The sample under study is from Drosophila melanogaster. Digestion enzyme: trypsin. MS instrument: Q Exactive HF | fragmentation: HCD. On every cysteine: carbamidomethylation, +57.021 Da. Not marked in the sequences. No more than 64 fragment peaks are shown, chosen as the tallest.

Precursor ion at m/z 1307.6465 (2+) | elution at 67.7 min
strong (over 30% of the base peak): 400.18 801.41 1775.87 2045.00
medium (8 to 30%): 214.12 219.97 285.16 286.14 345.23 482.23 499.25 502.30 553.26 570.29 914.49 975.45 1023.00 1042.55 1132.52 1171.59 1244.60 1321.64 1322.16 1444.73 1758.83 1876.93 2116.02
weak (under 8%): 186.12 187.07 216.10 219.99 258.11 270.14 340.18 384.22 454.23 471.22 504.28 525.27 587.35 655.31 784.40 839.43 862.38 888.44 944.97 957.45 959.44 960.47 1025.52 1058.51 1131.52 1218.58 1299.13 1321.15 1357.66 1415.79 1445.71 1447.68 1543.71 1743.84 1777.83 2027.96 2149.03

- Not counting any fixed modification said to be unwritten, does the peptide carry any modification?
  No.

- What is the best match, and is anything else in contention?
  DAVNVAPATPSFSWEQLPSDNGLAK
Confidence: 99%

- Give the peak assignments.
  - int VN-CO, 186.12
- b2, 187.07
- int VN, 214.12
- int EQ, 258.11
- int PAT, 270.14
- int AVN, 285.16
- b3, 286.14
- int AVNV, 384.22
- b4, 400.18
- int PATPS, 454.23
- b5-NH3, 482.23
- b5, 499.25
- y5, 502.30
- b6-NH3, 553.26
- b6, 570.29
- y8-NH3, 784.40
- y8, 801.41
- b9, 839.43
- y16^2+, 888.44
- y9, 914.49
- y19^2+, 1023.00
- y10-NH3, 1025.52
- y10, 1042.55
- y20^2+, 1058.51
- y11, 1171.59
- parent-NH3^2+, 1299.13
- y12, 1357.66
- y13, 1444.73
- y16-NH3, 1758.83
- y16, 1775.87
- y17, 1876.93
- y19-NH3, 2027.96
- y19, 2045.00
- y20, 2116.02